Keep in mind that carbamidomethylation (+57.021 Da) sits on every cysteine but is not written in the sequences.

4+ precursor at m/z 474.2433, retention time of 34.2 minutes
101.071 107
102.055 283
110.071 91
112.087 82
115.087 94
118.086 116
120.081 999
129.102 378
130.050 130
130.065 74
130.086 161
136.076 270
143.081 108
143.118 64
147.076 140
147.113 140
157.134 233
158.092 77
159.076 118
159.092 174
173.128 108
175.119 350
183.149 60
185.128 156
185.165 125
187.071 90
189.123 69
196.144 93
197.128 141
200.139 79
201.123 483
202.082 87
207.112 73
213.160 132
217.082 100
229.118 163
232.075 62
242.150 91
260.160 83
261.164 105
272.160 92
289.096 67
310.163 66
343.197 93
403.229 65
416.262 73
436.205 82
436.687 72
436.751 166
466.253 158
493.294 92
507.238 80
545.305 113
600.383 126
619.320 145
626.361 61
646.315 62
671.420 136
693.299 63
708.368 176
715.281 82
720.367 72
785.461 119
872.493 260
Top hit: KFCAGETDISNASRPIK
Certainty: 0.99
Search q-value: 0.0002
Source protein: Phosphate-binding protein (Synpcc7942_2444, Q31KE5)
Location: 82-98
Species: Synechococcus elongatus
Neutral mass: 1892.944 Da
Order not shown by the fragments: K1-C3, G5-E6, T7-D8, S13-I16
Ion assignments:
147.11 → y1 +K
600.38 → y5
671.42 → y6 +A
785.46 → y7 +N
872.49 → y8 +S
436.75 → y8++
493.29 → y9++ +I
436.21 → b3 +KFC
507.24 → b4 +A
693.30 → b6 +GE
129.10 → y1-H2O
130.09 → y1-NH3
289.10 → int CAG
102.06 → imm E
112.09 → imm R-NH3
120.08 → imm F

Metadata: Taxonomy: Synechococcus elongatus PCC 7942 = FACHB-805. The study examines how thylakoid membranes and photosynthetic complexes are formed in the cyanobacterium Synechococcus elongatus PCC 7942. Thylakoid biogenesis was modulated by light: cultures were grown 14 days under growth light or high light, then the high-light culture was moved to low light for 5 days. Thylakoid membrane proteomes were compared across these stages by label-free quantification. Sample conditions: strain: PCC 7942; material: isolated thylakoid membranes; genotype: wild type; medium: BG11; treatment: growth light (40 µmol photons m-2 s-1); time: 14 days. The sample was digested using trypsin. The measurements were made on Q Exactive.